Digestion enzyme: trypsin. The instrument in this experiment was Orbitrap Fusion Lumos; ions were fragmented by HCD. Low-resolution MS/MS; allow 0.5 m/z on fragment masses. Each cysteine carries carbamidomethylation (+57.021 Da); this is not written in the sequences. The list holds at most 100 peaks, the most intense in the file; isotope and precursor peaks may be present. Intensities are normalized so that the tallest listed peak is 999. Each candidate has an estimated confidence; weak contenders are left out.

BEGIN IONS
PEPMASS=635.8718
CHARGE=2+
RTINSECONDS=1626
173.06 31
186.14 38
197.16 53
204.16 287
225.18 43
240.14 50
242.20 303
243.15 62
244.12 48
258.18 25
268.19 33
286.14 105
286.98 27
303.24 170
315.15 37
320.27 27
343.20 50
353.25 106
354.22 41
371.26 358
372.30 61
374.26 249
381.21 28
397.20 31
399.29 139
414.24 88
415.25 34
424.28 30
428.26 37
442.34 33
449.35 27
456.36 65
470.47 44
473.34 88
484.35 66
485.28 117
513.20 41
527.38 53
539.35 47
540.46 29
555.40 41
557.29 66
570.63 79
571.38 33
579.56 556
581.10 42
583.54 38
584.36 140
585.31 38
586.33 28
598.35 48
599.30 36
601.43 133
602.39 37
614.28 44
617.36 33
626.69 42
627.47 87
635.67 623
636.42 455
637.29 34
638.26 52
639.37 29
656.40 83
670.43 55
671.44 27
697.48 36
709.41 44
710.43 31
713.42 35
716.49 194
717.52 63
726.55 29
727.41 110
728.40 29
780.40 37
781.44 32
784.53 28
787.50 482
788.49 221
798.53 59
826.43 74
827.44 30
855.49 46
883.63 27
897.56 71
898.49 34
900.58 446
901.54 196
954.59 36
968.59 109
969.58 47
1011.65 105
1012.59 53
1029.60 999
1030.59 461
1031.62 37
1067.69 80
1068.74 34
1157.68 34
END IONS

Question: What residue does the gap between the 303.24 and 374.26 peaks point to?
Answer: The spacing comes out at 71.02. That corresponds to alanine (A), residue mass 71.04.

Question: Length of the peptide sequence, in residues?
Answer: Residue count: 12.

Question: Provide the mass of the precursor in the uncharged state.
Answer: Neutral mass = 2 × (m/z − 1.00728) = 1269.729 Da.

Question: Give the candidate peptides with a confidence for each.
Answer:
1) LKEIADQVAVGK | confident

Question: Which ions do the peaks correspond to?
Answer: 204.16 y2; 303.24 y3; 374.26 y4; 473.34 y5; 601.43 y6; 716.49 y7; 787.50 y8; 900.58 y9; 1029.60 y10; 1157.68 y11; 579.56 y11++; 242.20 b2; 371.26 b3; 484.35 b4; 555.40 b5; 670.43 b6; 798.53 b7; 897.56 b8; 968.59 b9; 1067.69 b10; 186.14 y2-H2O; 286.14 y3-NH3; 584.36 y6-NH3; 1011.65 y10-H2O; 225.18 b2-NH3; 353.25 b3-H2O; 780.40 b7-H2O; 343.20 a3; 527.38 a5; 372.30 b3 isotope; 585.31 y6-NH3 isotope; 602.39 y6 isotope; 671.44 b6 isotope; 717.52 y7 isotope; 788.49 y8 isotope; 898.49 b8 isotope; 901.54 y9 isotope; 969.58 b9 isotope; 1030.59 y10 isotope; 1068.74 b10 isotope

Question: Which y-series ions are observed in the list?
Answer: y2, y3, y4, y5, y6, y7, y8, y9, y10 and y11.

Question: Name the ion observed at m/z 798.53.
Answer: It is b7 at m/z 798.53: the first 7 residues (LKEIADQ), charge 1+.

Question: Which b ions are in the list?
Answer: b2, b3, b4, b5, b6, b7, b8, b9 and b10.